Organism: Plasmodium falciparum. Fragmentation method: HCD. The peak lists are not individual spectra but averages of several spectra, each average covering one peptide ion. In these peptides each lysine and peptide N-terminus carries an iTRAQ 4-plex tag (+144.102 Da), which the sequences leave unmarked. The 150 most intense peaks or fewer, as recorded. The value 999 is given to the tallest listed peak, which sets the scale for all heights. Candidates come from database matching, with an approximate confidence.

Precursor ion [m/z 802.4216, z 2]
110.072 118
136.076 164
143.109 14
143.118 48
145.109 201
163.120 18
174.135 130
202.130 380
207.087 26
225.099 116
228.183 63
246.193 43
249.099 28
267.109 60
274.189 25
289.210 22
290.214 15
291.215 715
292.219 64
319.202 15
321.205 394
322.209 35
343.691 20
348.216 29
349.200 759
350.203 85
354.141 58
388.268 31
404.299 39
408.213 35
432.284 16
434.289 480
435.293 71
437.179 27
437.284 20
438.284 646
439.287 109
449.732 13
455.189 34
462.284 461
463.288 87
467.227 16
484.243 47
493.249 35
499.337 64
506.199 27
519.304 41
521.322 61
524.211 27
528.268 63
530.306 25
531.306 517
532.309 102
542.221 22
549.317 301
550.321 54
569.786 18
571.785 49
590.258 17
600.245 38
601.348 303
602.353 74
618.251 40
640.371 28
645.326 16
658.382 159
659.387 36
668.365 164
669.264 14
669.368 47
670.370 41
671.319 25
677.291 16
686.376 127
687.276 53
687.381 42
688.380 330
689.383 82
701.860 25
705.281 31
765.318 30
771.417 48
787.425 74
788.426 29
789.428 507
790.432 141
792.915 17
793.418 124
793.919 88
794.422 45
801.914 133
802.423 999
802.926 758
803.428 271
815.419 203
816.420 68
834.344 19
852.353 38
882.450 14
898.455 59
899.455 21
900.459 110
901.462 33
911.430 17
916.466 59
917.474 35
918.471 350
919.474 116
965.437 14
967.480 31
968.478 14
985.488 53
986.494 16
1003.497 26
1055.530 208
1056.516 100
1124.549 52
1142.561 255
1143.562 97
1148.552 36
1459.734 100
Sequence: GFISHETSYFK, probability 0.99
PTMs: only the fixed ones
Molecular formula: C70[13C]6H110N16[15N]2O20
Theoretical neutral mass: 1602.8286 Da
Explained intensity: 90%
Bonds covered: 10 of 10
Marked peaks: imm. H (110.07), imm. Y (136.08), intact tag (145.11), a1 (174.14), b1 (202.13), int SH-H2O (207.09), int SH (225.10), int HE-H2O (249.10), int HE (267.11), y1-NH3 (274.19), y1 (291.22), y1 13C (292.22), a2 (321.21), a2 13C (322.21), b5(2+) (343.69), b2 (349.20), b2 13C (350.20), int SHE (354.14), b6(2+) (408.21), a3 (434.29), a3 13C (435.29), y2 (438.28), y2 13C (439.29), b7-H2O(2+) (449.73), int SHET (455.19), b3 (462.28), b3 13C (463.29), int ISHE (467.23), b8-H2O(2+) (493.25), a4 (521.32), y7(2+) (528.27), b4-H2O (531.31), b4-H2O 13C (532.31), b4 (549.32), b4 13C (550.32), y8(2+) (571.79), y3 (601.35), y3 13C (602.35), a5 (658.38), a5 13C (659.39), b5-H2O (668.37), b5-H2O 13C (669.37), y4-H2O (670.37), b5 (686.38), b5 13C (687.38), y4 (688.38), y4 13C (689.38), y10(2+) (701.86), y5-H2O (771.42), a6 (787.43), a6 13C (788.43), y5 (789.43), y5 13C (790.43), p-H2O(2+) (793.42), p-H2O(2+) 13C (793.92), p-H2O(2+) 13C2 (794.42), p(2+) (802.42), p(2+) 13C (802.93), p(2+) 13C2 (803.43), b6 (815.42), b6 13C (816.42), b7-H2O (898.46), b7-H2O 13C (899.46), y6-H2O (900.46), y6-H2O 13C (901.46), b7 (916.47), b7 13C (917.47), y6 (918.47), y6 13C (919.47), b8-H2O (985.49), b8-H2O 13C (986.49), b8 (1003.50), y7 (1055.53), y7 13C (1056.52), y8-H2O (1124.55), y8 (1142.56), y8 13C (1143.56), b9-H2O (1148.55)